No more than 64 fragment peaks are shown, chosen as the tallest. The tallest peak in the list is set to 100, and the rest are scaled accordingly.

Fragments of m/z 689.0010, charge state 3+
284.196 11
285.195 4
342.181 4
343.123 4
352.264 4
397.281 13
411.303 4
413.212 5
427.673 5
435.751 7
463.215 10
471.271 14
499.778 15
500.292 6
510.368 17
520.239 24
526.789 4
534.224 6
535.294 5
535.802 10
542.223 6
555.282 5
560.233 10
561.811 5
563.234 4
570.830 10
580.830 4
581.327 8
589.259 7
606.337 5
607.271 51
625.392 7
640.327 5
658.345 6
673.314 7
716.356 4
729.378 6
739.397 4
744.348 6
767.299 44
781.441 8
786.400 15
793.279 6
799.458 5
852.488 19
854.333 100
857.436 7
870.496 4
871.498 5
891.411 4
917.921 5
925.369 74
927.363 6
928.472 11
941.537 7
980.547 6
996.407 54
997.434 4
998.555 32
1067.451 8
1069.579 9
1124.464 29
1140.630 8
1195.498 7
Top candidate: VLALIDSSAAGAAASC(cam)SGGSDGK (confidence 0.99)
Modifications: carbamidomethylation on C16
Monoisotopic mass: 2063.9793 Da
Mass error: +0.9 ppm
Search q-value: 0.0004
Peak assignments:
| m/z | ion |
|---|---|
| 284.196 | b3 |
| 397.281 | b4 |
| 427.673 | y9(2+) |
| 463.215 | y5 |
| 510.368 | b5 |
| 520.239 | y6 |
| 534.224 | y12(2+) |
| 589.259 | y7-18 |
| 607.271 | y7 |
| 625.392 | b6 |
| 767.299 | y8 |
| 781.441 | b8-18 |
| 799.458 | b8 |
| 852.488 | b9-18 |
| 854.333 | y9 |
| 870.496 | b9 |
| 891.411 | y20(2+) |
| 917.921 | y21-18(2+) |
| 925.369 | y10 |
| 941.537 | b10 |
| 980.547 | b11-18 |
| 996.407 | y11 |
| 998.555 | b11 |
| 1067.451 | y12 |
| 1069.579 | b12 |
| 1124.464 | y13 |
| 1140.630 | b13 |
| 1195.498 | y14 |

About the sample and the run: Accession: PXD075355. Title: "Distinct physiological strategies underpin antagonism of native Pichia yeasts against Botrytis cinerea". Species listed for the study: Pichia kudriavzevii and Pichia kluyveri. The study examines the physiological strategies by which native Pichia yeasts antagonise the grey mould fungus Botrytis cinerea. Proteomes of Pichia kluyveri and Pichia kudriavzevii grown in mono-culture were profiled by label-free proteomics; only one run per species is deposited here. Conditions of this sample: material: cells from culture; treatment: mono-culture. Digestion protease: trypsin. The mass spectrometer was timsTOF Pro.